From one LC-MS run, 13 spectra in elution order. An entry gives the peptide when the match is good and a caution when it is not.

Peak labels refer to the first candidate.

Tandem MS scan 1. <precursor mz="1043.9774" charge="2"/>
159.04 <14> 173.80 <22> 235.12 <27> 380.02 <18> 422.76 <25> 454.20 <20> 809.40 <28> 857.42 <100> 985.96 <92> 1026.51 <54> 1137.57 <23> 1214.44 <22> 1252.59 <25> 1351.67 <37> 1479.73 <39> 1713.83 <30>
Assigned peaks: [(1137.57, "y9"), (1252.59, "y10 +D"), (1351.67, "y11 +V"), (1479.73, "y12 +Q"), (1713.83, "y14 +PH"), (857.42, "y14++"), (985.96, "y16++ +PC(+57.02)"), (235.12, "int PH")]
Putative peptide: DPC(+57.02)PHQVDC(+57.02)FLSRPTEK as its M+1 isotope
Certainty: very likely, 90%
Could also be: -
PTMs: carbamidomethylation on C3 and carbamidomethylation on C9
Molecular formula: C88H136N26O29S2
From protein: Gap junction alpha-1 protein (GJA1, P17302)
Protein positions: 190-206
Precursor neutral mass: 2085.940 Da (M+1 peak)

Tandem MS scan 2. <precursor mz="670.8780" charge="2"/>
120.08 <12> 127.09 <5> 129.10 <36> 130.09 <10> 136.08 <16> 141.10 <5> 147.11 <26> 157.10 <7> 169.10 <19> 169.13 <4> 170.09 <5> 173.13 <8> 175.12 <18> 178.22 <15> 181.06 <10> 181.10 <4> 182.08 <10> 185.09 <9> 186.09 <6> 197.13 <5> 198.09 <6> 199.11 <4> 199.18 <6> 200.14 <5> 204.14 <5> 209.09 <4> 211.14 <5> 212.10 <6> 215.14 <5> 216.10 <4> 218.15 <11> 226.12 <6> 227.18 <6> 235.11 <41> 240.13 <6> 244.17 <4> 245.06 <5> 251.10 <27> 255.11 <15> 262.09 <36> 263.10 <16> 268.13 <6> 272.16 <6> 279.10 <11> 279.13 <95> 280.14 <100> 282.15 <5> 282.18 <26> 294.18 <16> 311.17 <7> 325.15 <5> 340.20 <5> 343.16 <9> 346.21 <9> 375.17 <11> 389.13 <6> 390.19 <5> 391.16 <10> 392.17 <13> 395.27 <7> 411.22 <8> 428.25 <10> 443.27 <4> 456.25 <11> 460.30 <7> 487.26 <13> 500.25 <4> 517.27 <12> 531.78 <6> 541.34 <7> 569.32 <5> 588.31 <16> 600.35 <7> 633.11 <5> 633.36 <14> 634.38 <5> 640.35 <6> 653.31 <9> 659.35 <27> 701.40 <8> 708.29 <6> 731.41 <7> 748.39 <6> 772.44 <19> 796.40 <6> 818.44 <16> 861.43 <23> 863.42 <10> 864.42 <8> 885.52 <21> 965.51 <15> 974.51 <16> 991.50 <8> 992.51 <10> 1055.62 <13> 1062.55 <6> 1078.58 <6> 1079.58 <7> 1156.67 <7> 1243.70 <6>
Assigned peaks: [(147.11, "y1 +K"), (218.15, "y2 +A"), (346.21, "y4 +GA"), (517.27, "y7 +GGG"), (588.31, "y8 +A"), (659.35, "y9 +A"), (772.44, "y10 +I"), (885.52, "y11 +L"), (443.27, "y11++"), (1055.62, "y13 +GL"), (1156.67, "y14 +T"), (1243.70, "y15 +S"), (185.09, "b2 +PS"), (343.16, "b4 +TG"), (456.25, "b5 +L"), (569.32, "b6 +L"), (129.10, "y1-H2O"), (130.09, "y1-NH3"), (200.14, "y2-H2O"), (272.16, "y3-NH3"), (500.25, "y7-NH3"), (268.13, "b3-H2O"), (325.15, "b4-H2O"), (157.10, "a2"), (428.25, "a5"), (541.34, "a6"), (186.09, "int AGG")]
Putative peptide: PSTGLLIAAGGGGAAK
Certainty: near certain, 99%
Could also be: -
PTMs: none
Molecular formula: C58H101N17O19
From protein: Guanine nucleotide-exchange factor SEC12 (PREB, Q9HCU5)
Protein positions: 23-38
Precursor neutral mass: 1339.741 Da

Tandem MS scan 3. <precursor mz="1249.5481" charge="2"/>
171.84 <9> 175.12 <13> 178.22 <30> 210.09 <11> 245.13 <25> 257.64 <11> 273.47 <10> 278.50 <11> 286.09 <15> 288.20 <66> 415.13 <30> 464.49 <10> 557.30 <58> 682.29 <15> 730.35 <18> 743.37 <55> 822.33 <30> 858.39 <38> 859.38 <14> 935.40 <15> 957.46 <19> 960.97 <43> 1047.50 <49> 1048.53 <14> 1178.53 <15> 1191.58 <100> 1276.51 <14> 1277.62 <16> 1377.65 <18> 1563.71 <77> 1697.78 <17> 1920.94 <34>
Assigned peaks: [(175.12, "y1 +R"), (288.20, "y2 +L"), (557.30, "y5 +PGD"), (743.37, "y7 +GE"), (858.39, "y8 +D"), (957.46, "y9 +V"), (1191.58, "y11 +PH"), (1377.65, "y13 +GE"), (1563.71, "y15 +GE"), (1920.94, "y18 +PFI"), (960.97, "y18++"), (286.09, "b3 +D(-18.01)GM"), (415.13, "b4 +E"), (822.33, "b7 +YPF"), (935.40, "b8 +I"), (245.13, "int PF")]
Putative peptide: D(-18.01)GMEYPFIGEGEPHVDGEPGDLR
Certainty: very likely, 85%
Could also be: -
PTMs: dehydration on D1
Molecular formula: C109H156N28O38S
From protein: DnaJ homolog subfamily B member 11 (DNAJB11, Q9UBS4)
Protein positions: 218-240
Precursor neutral mass: 2497.082 Da

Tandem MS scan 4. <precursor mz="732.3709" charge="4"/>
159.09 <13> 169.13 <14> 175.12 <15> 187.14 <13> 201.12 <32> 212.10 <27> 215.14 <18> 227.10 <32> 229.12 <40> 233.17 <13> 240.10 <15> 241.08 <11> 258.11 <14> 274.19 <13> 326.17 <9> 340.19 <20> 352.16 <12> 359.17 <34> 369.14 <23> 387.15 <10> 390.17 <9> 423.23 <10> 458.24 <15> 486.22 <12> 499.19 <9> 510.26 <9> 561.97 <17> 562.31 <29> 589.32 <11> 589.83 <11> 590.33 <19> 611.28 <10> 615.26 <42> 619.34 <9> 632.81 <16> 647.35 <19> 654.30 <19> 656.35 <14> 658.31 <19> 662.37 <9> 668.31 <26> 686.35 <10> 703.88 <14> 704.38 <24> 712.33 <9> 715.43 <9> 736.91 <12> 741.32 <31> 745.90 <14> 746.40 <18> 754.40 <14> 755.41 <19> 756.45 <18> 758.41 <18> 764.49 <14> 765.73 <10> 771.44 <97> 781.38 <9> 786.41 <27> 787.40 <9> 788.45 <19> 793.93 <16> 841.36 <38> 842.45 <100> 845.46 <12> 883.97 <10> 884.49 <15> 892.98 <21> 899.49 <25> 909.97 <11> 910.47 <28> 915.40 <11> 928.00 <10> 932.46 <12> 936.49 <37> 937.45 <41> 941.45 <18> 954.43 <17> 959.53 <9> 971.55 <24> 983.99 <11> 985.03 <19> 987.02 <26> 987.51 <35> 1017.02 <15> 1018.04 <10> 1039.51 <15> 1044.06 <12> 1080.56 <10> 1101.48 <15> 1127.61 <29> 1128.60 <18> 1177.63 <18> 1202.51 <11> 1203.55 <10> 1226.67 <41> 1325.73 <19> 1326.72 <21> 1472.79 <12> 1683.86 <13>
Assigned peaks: [(658.31, "y6"), (786.41, "y7 +K"), (899.49, "y8 +I"), (1127.61, "y10 +EV"), (1226.67, "y11 +V"), (1325.73, "y12 +V"), (1472.79, "y13 +F"), (736.91, "y13++"), (793.93, "y14++ +N"), (842.45, "y15++ +P"), (561.97, "y15+++"), (892.98, "y16++ +T"), (936.49, "y17++ +S"), (987.02, "y18++ +T"), (229.12, "b2 +VE"), (486.22, "b4 +EQ"), (615.26, "b5 +E"), (841.36, "b7 +PE"), (954.43, "b8 +L"), (883.97, "y16-H2O++"), (201.12, "a2"), (340.19, "int PEL"), (359.17, "int PNF"), (369.14, "int EEQ-H2O"), (387.15, "int EEQ"), (458.24, "int PNFV"), (686.35, "int PNFVVE"), (562.31, "y15+++ M+1"), (987.51, "y18++ M+1"), (1326.72, "y12 M+1")]
Putative peptide: VEEQEPELTSTPNFVVEVIKND(-18.01)DGKK
Certainty: toss-up, 40%
Could also be: VEEQEPELTSTPNFVVEVIKNDD(-18.01)GKK (toss-up, 40%)
Same sequence; the site is what is uncertain.
Precursor neutral mass: 2925.454 Da

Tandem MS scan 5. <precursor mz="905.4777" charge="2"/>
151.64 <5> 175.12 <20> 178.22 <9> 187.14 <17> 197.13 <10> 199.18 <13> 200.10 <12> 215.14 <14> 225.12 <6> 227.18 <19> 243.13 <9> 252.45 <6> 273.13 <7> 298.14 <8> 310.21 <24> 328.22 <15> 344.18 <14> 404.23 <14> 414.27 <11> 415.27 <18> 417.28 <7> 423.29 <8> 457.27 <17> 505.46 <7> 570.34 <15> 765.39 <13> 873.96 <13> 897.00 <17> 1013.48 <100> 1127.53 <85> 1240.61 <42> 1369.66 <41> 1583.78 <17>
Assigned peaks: [(175.12, "y1 +R"), (404.23, "y3 +TQ"), (1013.48, "y9"), (1127.53, "y10 +N"), (1240.61, "y11 +I"), (1369.66, "y12 +E"), (1583.78, "y14 +TI"), (227.18, "b2 +LI"), (328.22, "b3 +T"), (310.21, "b3-H2O"), (423.29, "b4-H2O"), (199.18, "a2"), (187.14, "int IT-CO"), (197.13, "int IT-H2O"), (215.14, "int IT"), (225.12, "int IE-H2O"), (243.13, "int IE"), (344.18, "int TIE"), (457.27, "int ITIE")]
Putative peptide: LITIEINPD(-18.01)C(+57.02)AAITQR
Certainty: very likely, 85%
Could also be: -
PTMs: dehydration on D9 and carbamidomethylation on C10
Molecular formula: C78H132N22O25S
From protein: Catechol O-methyltransferase (COMT, P21964)
Protein positions: 136-151
Precursor neutral mass: 1808.941 Da

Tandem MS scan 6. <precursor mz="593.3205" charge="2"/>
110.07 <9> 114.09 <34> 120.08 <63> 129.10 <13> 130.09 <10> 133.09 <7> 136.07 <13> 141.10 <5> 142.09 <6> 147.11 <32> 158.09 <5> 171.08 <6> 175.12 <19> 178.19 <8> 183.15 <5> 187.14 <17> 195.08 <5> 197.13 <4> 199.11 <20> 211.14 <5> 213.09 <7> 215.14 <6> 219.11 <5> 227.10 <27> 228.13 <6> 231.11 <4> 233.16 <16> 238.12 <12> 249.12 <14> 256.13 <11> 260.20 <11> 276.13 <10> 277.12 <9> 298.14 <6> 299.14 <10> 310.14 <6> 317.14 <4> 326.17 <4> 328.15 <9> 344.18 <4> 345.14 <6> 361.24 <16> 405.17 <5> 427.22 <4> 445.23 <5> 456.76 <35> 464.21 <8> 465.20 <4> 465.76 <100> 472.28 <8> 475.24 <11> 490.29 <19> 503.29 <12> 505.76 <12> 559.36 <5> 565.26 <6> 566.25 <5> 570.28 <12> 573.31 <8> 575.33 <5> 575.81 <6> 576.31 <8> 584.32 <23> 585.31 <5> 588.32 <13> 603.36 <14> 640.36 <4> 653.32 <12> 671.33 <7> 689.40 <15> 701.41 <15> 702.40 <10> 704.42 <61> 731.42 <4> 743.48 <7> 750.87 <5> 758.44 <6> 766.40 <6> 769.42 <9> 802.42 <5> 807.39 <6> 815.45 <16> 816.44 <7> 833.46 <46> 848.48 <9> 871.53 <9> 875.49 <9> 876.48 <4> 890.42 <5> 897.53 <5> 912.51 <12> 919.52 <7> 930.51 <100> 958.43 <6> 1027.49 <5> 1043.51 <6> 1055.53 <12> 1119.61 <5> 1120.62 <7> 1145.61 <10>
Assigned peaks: [(147.11, "y1 +K"), (260.20, "y2 +I"), (361.24, "y3 +T"), (490.29, "y4 +E"), (704.42, "y6 +TL"), (833.46, "y7 +E"), (930.51, "y8 +P"), (465.76, "y8++"), (142.09, "b1 +(+27.99)-I"), (256.13, "b2 +N"), (129.10, "y1-H2O"), (130.09, "y1-NH3"), (472.28, "y4-H2O"), (815.45, "y7-H2O"), (816.44, "y7-NH3"), (912.51, "y8-H2O"), (456.76, "y8-H2O++"), (238.12, "b2-H2O"), (464.21, "b4-H2O"), (465.20, "b4-NH3"), (565.26, "b5-H2O"), (807.39, "b7-H2O"), (114.09, "a1"), (228.13, "a2"), (584.32, "parent-H2O++"), (187.14, "int TL-CO"), (197.13, "int TL-H2O"), (199.11, "int PE-CO"), (215.14, "int TL"), (227.10, "int PE"), (310.14, "int PET-H2O"), (326.17, "int ETL-H2O"), (328.15, "int PET"), (344.18, "int ETL"), (445.23, "int TLET"), (570.28, "int PETLE"), (671.33, "int PETLET")]
Putative peptide: (+27.99)-INPETLETIK
Certainty: likely, 70%
Could also be: -
Precursor neutral mass: 1184.626 Da

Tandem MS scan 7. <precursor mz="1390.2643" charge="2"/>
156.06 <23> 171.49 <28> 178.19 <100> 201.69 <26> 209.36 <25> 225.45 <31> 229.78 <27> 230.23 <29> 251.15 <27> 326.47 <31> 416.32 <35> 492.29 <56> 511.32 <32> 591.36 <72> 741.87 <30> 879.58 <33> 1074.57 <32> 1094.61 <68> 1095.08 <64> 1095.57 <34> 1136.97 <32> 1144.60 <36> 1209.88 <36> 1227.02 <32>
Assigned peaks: [(1074.57, "y11"), (1094.61, "y21++"), (251.15, "b2 +LH"), (492.29, "b4 +QL"), (591.36, "b5 +V")]
Putative peptide: LHQLVPPQTDVLLHIDVAAAQTGVSR as its M+1 isotope
Certainty: long shot, 35%
Could also be: -
Precursor neutral mass: 2778.514 Da (M+1 peak)

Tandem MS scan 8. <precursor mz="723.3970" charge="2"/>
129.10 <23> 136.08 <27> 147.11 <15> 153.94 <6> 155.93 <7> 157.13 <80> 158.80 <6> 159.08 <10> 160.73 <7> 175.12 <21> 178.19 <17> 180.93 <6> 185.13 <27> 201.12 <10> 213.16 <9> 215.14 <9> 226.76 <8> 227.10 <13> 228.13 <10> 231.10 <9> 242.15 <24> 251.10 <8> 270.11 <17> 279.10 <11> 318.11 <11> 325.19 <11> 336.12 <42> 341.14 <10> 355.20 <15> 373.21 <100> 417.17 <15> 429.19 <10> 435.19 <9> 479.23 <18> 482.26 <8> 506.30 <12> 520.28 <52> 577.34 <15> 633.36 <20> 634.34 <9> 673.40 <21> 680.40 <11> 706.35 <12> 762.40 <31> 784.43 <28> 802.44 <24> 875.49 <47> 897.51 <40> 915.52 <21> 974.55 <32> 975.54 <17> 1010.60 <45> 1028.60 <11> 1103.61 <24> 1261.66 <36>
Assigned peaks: [(147.11, "y1 +K"), (373.21, "y3 +PE"), (520.28, "y4 +F"), (633.36, "y5 +L"), (762.40, "y6 +Q(+0.98)"), (875.49, "y7 +I"), (974.55, "y8 +V"), (1103.61, "y9 +E"), (1261.66, "y11 +GT"), (185.13, "b2 +AL"), (242.15, "b3 +G"), (129.10, "y1-H2O"), (325.19, "b4-H2O"), (157.13, "a2"), (159.08, "int GT"), (213.16, "int VI"), (227.10, "int PE"), (231.10, "int TE")]
Putative peptide: ALGTEVIQ(+0.98)LFPEK
Certainty: near certain, 98%
Could also be: -
PTMs: deamidation on Q8
Molecular formula: C67H108N14O21
From protein: Apoptosis-inducing factor 1, mitochondrial (AIFM1, O95831)
Protein positions: 325-337
Precursor neutral mass: 1444.779 Da

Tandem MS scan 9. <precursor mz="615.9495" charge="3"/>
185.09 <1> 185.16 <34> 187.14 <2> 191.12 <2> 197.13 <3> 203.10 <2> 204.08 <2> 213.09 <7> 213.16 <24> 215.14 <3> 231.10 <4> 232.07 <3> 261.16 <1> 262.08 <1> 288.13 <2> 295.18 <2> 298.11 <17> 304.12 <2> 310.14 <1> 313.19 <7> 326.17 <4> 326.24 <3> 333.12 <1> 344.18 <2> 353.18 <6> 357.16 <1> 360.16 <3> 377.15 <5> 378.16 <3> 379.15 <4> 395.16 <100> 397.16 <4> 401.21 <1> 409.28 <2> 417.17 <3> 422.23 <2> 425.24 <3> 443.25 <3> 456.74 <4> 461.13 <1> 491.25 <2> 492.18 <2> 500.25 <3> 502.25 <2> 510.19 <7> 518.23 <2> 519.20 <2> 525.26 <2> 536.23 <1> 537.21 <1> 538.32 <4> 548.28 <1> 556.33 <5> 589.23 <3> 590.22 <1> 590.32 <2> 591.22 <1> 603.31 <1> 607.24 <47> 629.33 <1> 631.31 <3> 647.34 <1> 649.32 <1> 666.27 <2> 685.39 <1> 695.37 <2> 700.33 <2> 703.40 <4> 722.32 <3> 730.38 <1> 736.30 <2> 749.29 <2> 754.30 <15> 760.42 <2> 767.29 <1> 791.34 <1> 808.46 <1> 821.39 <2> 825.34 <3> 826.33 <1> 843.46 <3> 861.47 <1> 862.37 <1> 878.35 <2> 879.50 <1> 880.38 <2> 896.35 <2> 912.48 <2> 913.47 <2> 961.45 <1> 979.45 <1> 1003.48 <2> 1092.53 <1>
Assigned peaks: [(298.11, "y2 +C(+47.98)K"), (395.16, "y3 +P"), (510.19, "y4 +D"), (607.24, "y5 +P"), (304.12, "y5++"), (754.30, "y6 +F"), (825.34, "y7 +A"), (213.16, "b2 +IV"), (326.24, "b3 +I"), (556.33, "b5 +TE"), (703.40, "b6 +F"), (760.42, "b7 +G"), (861.47, "b8 +T"), (1092.53, "b10 +C(+57.02)A"), (377.15, "y3-H2O"), (492.18, "y4-H2O"), (589.23, "y5-H2O"), (736.30, "y6-H2O"), (409.28, "b4-H2O"), (538.32, "b5-H2O"), (685.39, "b6-H2O"), (843.46, "b8-H2O"), (1003.48, "b9-H2O"), (185.16, "a2"), (185.09, "int PD-CO"), (187.14, "int IT-CO"), (197.13, "int IT-H2O"), (203.10, "int TE-CO"), (204.08, "int C(+57.02)A-CO"), (213.09, "int PD"), (215.14, "int IT"), (231.10, "int TE"), (232.07, "int C(+57.02)A"), (262.08, "int TC(+57.02)"), (310.14, "int PDP"), (326.17, "int ITE-H2O"), (333.12, "int TC(+57.02)A"), (344.18, "int ITE"), (360.16, "int FPD"), (379.15, "int C(+57.02)AF"), (443.25, "int VITE"), (461.13, "int PDPC(+47.98)"), (491.25, "int ITEF")]
Putative peptide: IVITEFGTC(+57.02)AFPDPC(+47.98)K
Certainty: very likely, 90%
Could also be: -
PTMs: carbamidomethylation on C9 and trioxidation on C15
Molecular formula: C81H124N18O27S2
From protein: Retinoid isomerohydrolase (RPE65, Q16518)
Protein positions: 98-113
Precursor neutral mass: 1844.827 Da

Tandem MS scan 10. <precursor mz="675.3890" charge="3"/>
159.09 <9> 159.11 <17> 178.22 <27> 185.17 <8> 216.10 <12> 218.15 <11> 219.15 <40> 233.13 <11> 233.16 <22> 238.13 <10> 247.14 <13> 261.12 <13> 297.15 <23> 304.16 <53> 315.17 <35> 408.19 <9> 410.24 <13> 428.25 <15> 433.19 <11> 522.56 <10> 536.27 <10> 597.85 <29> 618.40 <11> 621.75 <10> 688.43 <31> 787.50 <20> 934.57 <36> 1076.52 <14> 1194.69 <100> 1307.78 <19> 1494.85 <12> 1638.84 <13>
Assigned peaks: [(218.15, "y2 +AK"), (688.43, "y6"), (787.50, "y7 +V"), (934.57, "y8 +F"), (1194.69, "y10 +PY"), (597.85, "y10++"), (1307.78, "y11 +L"), (304.16, "b3 +GVF"), (216.10, "int QS"), (219.15, "int VF-CO"), (233.13, "int PY-CO"), (247.14, "int VF"), (261.12, "int PY"), (297.15, "int VQS-H2O"), (315.17, "int VQS"), (408.19, "int PYF"), (428.25, "int QSVL")]
Putative peptide: GVFVQSVLPYFVATK(+57.02)LAK
Certainty: long shot, 35%
Could also be: -
Precursor neutral mass: 2023.145 Da

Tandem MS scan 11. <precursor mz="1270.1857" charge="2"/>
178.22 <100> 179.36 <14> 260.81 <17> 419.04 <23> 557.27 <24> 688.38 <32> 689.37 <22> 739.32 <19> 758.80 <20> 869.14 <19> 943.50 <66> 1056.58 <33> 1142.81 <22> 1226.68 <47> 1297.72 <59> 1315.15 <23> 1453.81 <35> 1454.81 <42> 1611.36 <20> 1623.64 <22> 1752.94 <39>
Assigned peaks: [(943.50, "y8"), (1056.58, "y9 +I"), (1226.68, "y11 +GI"), (1297.72, "y12 +A"), (1453.81, "y14 +GV"), (1752.94, "y17 +NNA"), (688.38, "b7"), (557.27, "b6-H2O"), (1454.81, "y14 M+1")]
Putative peptide: EAGLFGLVNNAGVAGIIGPTPW(+15.99)LTR
Certainty: long shot, 30%
Could also be: EAGLFGLVNNAGVAGIIGPTP(+15.99)WLTR (long shot, 5%)
Same sequence; the site is what is uncertain.
Precursor neutral mass: 2538.357 Da

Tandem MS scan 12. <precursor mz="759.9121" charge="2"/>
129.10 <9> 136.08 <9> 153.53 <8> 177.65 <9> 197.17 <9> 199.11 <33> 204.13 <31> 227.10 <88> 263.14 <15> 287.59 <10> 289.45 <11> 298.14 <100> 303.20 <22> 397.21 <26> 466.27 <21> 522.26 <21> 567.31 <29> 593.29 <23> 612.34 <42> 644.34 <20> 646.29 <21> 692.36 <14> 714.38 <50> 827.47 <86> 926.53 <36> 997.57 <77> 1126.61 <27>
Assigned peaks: [(204.13, "y2 +GK"), (303.20, "y3 +V"), (466.27, "y4 +Y"), (567.31, "y5 +T"), (714.38, "y6 +F"), (827.47, "y7 +L"), (926.53, "y8 +V"), (997.57, "y9 +A"), (1126.61, "y10 +E"), (612.34, "y11++ +P"), (522.26, "b5"), (593.29, "b6 +A"), (692.36, "b7 +V"), (129.10, "y1-H2O"), (199.11, "int PE-CO"), (227.10, "int PE"), (263.14, "int YV"), (298.14, "int APE"), (397.21, "int PEAV"), (136.08, "Y immonium")]
Putative peptide: (-18.01)-ELAPEAVLFTYVGK
Certainty: likely, 70%
Could also be: -
Precursor neutral mass: 1517.810 Da

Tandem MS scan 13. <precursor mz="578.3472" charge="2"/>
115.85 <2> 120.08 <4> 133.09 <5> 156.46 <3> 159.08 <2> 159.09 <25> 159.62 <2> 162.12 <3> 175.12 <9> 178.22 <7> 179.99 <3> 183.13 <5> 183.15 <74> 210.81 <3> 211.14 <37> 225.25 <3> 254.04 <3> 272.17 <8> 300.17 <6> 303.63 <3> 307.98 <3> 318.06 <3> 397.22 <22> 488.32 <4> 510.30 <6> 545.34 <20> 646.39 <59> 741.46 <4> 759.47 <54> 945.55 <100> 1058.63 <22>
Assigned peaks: [(175.12, "y1 +R"), (488.32, "y4 +SLL"), (545.34, "y5 +G"), (646.39, "y6 +T"), (759.47, "y7 +L"), (945.55, "y8 +W"), (1058.63, "y9 +L"), (211.14, "b2 +PL"), (397.22, "b3 +W"), (510.30, "b4 +L"), (741.46, "y7-H2O"), (183.15, "a2"), (272.17, "int LW-CO"), (300.17, "int LW"), (159.09, "W immonium")]
Putative peptide: PLWLTGSLLR
Certainty: near certain, 99%
Could also be: -
PTMs: none
Molecular formula: C55H90N14O13
From protein: Retinoid isomerohydrolase (RPE65, Q16518)
Protein positions: 35-44
Precursor neutral mass: 1154.680 Da

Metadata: Organism of origin: Homo sapiens. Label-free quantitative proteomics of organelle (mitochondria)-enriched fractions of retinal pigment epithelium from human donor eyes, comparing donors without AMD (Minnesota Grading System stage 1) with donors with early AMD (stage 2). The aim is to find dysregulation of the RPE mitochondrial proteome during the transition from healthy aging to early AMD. The sample: material: retinal pigment epithelium, organelle-enriched fraction; clinical group: no AMD (Minnesota Grading System stage 1). Digestion was done with trypsin. The peptides were measured on Orbitrap Fusion Lumos.